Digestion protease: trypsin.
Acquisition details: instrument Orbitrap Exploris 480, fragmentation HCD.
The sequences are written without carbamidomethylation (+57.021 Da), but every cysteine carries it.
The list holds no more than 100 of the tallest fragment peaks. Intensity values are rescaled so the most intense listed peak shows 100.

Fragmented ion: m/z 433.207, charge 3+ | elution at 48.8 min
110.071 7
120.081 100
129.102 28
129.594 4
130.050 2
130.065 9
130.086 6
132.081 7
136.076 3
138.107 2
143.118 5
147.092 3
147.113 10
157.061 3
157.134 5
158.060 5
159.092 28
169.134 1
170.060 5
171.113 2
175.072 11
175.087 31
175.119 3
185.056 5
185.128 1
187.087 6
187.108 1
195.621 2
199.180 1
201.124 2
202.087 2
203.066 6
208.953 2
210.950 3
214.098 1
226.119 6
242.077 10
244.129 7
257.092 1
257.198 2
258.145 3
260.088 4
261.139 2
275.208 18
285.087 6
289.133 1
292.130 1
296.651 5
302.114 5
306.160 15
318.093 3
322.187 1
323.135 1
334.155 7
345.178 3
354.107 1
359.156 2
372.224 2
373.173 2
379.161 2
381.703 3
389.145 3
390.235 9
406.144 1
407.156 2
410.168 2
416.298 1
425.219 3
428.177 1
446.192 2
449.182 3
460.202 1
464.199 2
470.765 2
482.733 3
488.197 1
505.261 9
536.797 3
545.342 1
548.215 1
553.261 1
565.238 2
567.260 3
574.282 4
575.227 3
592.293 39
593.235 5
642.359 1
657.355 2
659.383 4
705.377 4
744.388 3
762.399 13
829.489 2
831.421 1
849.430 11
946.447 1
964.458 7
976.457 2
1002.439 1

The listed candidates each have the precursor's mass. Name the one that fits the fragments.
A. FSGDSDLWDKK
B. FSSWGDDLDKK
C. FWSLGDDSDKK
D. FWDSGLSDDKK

(D)

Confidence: 99%
Peak identities:
120.081 → imm. F
129.102 → y1-H2O
129.594 → y2-NH3²⁺
130.086 → y1-NH3
138.107 → y2²⁺
143.118 → internal GL-CO
147.113 → y1
159.092 → imm. W
171.113 → internal GL
175.072 → internal DS-CO
185.056 → internal DS-H2O
187.108 → y3-NH3²⁺
195.621 → y3²⁺
201.124 → internal LS
203.066 → internal DS
242.077 → internal DSG-H2O
244.129 → y4-H2O²⁺
257.198 → y2-H2O
258.145 → internal SGL
260.088 → internal DSG
275.208 → y2
296.651 → y5²⁺
302.114 → internal WD
306.160 → a2
318.093 → internal SDD
334.155 → b2
345.178 → internal SGLS
359.156 → internal DDK
372.224 → y3-H2O
373.173 → internal DSGL
381.703 → y7²⁺
389.145 → internal WDS
390.235 → y3
425.219 → y8²⁺
449.182 → b3
482.733 → y9²⁺
505.261 → y4
565.238 → a5
567.260 → y10-NH3²⁺
574.282 → y5-H2O
575.227 → b5-H2O
592.293 → y5
593.235 → b5
705.377 → y6
744.388 → y7-H2O
762.399 → y7
831.421 → y8-H2O
849.430 → y8
946.447 → y9-H2O
964.458 → y9